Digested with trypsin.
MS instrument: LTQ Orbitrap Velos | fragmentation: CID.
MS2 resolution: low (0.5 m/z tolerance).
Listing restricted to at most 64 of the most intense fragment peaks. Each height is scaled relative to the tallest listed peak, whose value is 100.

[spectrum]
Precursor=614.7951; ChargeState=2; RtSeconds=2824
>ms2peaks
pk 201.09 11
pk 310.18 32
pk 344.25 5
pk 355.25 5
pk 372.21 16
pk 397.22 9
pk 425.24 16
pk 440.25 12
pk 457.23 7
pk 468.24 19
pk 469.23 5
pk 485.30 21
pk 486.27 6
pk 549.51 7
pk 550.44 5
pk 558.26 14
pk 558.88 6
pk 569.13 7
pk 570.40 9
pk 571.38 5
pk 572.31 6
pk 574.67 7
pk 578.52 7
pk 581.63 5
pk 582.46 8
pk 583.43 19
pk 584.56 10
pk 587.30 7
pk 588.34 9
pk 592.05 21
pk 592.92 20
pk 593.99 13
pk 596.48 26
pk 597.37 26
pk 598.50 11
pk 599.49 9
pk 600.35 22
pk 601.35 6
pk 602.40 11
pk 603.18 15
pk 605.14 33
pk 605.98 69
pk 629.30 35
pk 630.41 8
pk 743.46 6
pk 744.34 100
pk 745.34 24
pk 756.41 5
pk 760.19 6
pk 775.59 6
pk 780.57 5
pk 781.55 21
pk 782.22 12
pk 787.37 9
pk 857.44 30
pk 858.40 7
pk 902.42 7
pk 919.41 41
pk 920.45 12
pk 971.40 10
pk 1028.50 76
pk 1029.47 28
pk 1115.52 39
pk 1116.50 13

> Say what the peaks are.
310.18 is y2; 425.24 is y3; 572.31 is y4; 629.30 is y5; 744.34 is y6; 857.44 is y7; 971.40 is y8; 1028.50 is y9; 1115.52 is y10; 558.26 is y10++; 201.09 is b2; 372.21 is b4; 485.30 is b5; 600.35 is b6; 919.41 is b9; 355.25 is b4-NH3; 468.24 is b5-NH3; 787.37 is b8-NH3; 902.42 is b9-NH3; 344.25 is a4; 457.23 is a5; 605.98 is precursor-H2O++; 469.23 is b5-NH3 isotope; 601.35 is b6 isotope; 630.41 is y5 isotope; 745.34 is y6 isotope; 858.40 is y7 isotope; 920.45 is b9 isotope; 1029.47 is y9 isotope; 1116.50 is y10 isotope

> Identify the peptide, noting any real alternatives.
ISGNIDGFDYK (confidence 0.99)